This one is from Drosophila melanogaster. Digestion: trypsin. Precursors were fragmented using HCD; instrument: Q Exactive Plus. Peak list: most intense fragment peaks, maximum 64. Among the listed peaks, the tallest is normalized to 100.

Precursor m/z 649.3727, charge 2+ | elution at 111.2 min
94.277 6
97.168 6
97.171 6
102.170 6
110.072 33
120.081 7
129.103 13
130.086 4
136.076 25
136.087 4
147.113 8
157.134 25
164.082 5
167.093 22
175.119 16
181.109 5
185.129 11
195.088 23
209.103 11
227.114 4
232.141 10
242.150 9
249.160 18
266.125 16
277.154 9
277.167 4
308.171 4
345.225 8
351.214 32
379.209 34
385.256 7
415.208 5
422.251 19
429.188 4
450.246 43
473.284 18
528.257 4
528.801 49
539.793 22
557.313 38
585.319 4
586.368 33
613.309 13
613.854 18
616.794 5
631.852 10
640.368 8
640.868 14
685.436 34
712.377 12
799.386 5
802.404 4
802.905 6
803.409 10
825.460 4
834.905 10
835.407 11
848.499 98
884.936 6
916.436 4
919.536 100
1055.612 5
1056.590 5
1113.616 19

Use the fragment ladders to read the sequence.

For the precursor at m/z 649.3727 in charge state 2+, the neutral mass is 1296.731 Da.

y series | from C-terminus | start H2O + H+ (19.018):
y1 175.119: +156.101 = R
y2 232.141: +57.022 = G
y3 345.225: +113.084 = L/I
y4 473.284: +128.059 = Q
y5 586.368: +113.084 = L/I
y6 685.436: +99.068 = V
y7 848.499: +163.063 = Y
y8 919.536: +71.037 = A
y9 1056.590: +137.054 = H
y10 1113.616: +57.026 = G
Interval from the last y ion to the full peptide (MH+): 184.12 = a gap that could be A + L/I

b series, N-terminal residue first, counted from a proton (1.007):
b2 185.129: +184.122 = a gap that could be A + L/I
b3 242.150: +57.021 = G
b4 379.209: +137.059 = H
b5 450.246: +71.037 = A
b6 613.309: +163.063 = Y
b7 712.377: +99.068 = V
b8 825.460: +113.083 = L/I

Partial sequence: {184.122}GHAYVLQLGR. Read L as L or I.

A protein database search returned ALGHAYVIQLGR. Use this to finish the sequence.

184.122: AL, 184.121 by calculation
Whole peptide: calculated 1296.730 Da, measured 1296.731.

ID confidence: near certain
Identified fragments:
mz,ion
110.072,imm(H)
136.076,imm(Y)
157.134,a2
167.093,int(GH-CO)
175.119,y1
181.109,int(HA-CO)
185.129,b2
195.088,int(GH)
209.103,int(HA)
232.141,y2
242.150,b3
266.125,int(GHA)
308.171,int(LGH)
345.225,y3
351.214,a4
379.209,b4
422.251,a5
429.188,int(GHAY)
450.246,b5
473.284,y4
528.801,y9^2
557.313,y10^2
586.368,y5
613.309,b6
613.854,y11^2
640.368,precursor-H2O^2
685.436,y6
712.377,b7
825.460,b8
848.499,y7
919.536,y8
1056.590,y9
1113.616,y10